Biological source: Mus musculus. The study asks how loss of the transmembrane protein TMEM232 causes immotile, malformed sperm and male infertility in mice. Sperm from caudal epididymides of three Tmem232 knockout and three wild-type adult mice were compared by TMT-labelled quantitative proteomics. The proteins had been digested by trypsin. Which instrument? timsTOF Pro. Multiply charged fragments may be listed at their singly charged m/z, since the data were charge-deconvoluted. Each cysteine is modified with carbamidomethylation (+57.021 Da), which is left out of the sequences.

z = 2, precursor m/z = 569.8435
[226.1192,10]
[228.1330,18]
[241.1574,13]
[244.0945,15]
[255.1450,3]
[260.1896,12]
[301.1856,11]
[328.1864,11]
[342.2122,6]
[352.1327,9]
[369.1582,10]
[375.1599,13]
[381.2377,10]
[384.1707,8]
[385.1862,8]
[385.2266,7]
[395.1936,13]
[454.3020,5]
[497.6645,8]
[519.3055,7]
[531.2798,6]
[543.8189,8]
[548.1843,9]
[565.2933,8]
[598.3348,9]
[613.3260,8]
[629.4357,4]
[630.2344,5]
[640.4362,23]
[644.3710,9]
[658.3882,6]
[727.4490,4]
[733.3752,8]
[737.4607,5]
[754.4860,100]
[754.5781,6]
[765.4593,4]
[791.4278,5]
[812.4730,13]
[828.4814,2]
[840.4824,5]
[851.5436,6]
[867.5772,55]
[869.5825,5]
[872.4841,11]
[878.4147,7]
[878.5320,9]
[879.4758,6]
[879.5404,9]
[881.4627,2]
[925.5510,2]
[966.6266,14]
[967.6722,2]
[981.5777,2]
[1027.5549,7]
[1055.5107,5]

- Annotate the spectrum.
  301.1856,y3
640.4362,y6
754.4860,y7
867.5772,y8
966.6266,y9
737.4607,y7-NH3
328.1864,int(DVI)
454.3020,int(INIL)

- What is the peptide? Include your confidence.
  GDVINILLGPK
P(correct): 0.99

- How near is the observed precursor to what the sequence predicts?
  Since the calculated m/z is 569.8452, the error works out to -2.9 ppm.

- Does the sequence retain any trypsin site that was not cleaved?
  It has none.

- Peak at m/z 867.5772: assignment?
  The signal at m/z 867.5772 corresponds to y8, namely the last 8 residues (INILLGPK), charge 1+.